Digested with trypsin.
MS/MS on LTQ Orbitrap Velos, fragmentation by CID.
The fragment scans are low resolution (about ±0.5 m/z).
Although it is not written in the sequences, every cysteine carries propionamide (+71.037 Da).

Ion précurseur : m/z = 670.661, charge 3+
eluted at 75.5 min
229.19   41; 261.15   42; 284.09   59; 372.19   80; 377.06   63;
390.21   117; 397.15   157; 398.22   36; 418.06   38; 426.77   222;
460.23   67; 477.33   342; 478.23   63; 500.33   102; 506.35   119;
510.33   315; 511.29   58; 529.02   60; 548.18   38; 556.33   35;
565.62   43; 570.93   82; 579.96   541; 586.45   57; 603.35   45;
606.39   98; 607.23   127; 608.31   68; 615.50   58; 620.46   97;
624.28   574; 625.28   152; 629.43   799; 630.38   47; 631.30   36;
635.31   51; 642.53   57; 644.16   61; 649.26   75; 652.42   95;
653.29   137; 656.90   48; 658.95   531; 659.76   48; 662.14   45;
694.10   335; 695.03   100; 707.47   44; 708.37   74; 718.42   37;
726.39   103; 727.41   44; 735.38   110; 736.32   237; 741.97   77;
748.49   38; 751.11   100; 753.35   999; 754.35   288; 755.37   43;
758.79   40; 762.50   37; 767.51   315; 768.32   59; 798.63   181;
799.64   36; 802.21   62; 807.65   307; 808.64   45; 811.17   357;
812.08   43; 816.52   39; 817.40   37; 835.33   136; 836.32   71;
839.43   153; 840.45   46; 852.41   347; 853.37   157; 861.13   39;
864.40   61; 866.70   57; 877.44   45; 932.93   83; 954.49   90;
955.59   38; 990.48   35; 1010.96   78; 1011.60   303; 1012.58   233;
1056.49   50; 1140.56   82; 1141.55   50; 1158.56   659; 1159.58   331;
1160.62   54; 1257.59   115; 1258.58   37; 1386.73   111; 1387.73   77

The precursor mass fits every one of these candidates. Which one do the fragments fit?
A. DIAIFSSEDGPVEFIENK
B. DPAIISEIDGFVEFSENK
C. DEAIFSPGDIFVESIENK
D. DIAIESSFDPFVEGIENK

The answer is B. Ion types: b and y; matched: 4 for A, 27 for B, 3 for C and 5 for D.

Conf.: very strong, 99%
Annotated peaks:
m/z 261.15: y2+
m/z 284.09: b3+
m/z 372.19: y3-H2O+
m/z 390.21: y3+
m/z 397.15: b4+
m/z 398.22: b4+ isotope
m/z 426.77: y7++
m/z 460.23: y4-NH3+
m/z 477.33: y4+
m/z 478.23: y4+ isotope
m/z 500.33: y8++
m/z 506.35: b10++
m/z 510.33: b5+
m/z 511.29: b5+ isotope
m/z 570.93: b11-H2O++
m/z 579.96: b11++
m/z 586.45: y10++
m/z 607.23: y5-NH3+
m/z 620.46: b12-H2O++
m/z 624.28: y5+
m/z 625.28: y5+ isotope
m/z 629.43: b12++
m/z 694.10: b13++
m/z 707.47: y12++
m/z 708.37: b7-H2O+
m/z 726.39: b7+
m/z 727.41: b7+ isotope
m/z 735.38: y6-H2O+
m/z 736.32: y6-NH3+
m/z 751.11: y13++
m/z 753.35: y6+
m/z 754.35: y6+ isotope
m/z 767.51: b14++
m/z 798.63: y14-H2O++
m/z 807.65: y14++
m/z 811.17: b15++
m/z 835.33: y7-NH3+
m/z 836.32: y7-NH3+ isotope
m/z 839.43: b8+
m/z 840.45: b8+ isotope
m/z 852.41: y7+
m/z 853.37: y7+ isotope
m/z 932.93: b17++
m/z 954.49: b9+
m/z 955.59: b9+ isotope
m/z 1011.60: b10+
m/z 1012.58: b10+ isotope
m/z 1056.49: y9+
m/z 1140.56: b11-H2O+
m/z 1141.55: b11-H2O+ isotope
m/z 1158.56: b11+
m/z 1159.58: b11+ isotope
m/z 1257.59: b12+
m/z 1258.58: b12+ isotope
m/z 1386.73: b13+
m/z 1387.73: b13+ isotope